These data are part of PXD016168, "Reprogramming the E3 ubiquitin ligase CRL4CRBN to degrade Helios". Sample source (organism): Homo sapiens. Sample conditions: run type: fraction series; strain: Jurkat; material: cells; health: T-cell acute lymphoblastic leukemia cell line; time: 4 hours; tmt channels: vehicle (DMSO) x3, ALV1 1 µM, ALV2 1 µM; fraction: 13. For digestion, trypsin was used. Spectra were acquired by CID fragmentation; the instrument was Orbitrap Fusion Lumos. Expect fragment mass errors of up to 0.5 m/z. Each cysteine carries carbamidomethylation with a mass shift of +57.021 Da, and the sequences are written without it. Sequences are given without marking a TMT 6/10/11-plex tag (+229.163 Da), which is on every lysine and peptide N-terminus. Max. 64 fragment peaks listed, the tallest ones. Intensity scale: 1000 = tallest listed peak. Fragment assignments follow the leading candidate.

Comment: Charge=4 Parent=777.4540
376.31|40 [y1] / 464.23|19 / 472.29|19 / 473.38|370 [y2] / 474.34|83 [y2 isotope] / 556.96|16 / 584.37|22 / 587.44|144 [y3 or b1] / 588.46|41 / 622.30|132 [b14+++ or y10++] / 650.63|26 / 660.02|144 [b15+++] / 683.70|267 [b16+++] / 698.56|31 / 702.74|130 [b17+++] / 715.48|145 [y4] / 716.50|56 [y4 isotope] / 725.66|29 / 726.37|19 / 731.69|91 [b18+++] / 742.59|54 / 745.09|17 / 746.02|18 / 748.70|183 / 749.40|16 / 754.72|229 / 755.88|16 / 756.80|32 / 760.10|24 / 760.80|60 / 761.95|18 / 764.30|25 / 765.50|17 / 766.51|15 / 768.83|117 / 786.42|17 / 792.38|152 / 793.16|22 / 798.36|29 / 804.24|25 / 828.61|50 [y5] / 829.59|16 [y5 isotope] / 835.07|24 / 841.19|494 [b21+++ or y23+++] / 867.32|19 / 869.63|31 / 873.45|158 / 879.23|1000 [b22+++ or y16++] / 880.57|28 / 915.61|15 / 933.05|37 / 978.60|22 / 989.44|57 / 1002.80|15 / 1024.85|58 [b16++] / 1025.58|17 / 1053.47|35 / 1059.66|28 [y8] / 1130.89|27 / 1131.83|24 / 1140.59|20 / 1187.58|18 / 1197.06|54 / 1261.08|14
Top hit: KPQDLAHTGISSGLIAGSSIQNPK
Probability: 0.99
Runners-up: none in contention
PTMs: only the fixed ones | Theoretical neutral mass: 3105.7755 Da | Matched intensity: 63% | Bond coverage: 8 of 23 | Source protein: Ubinuclein-2 (UBN2, Q6ZU65) | Organism: Homo sapiens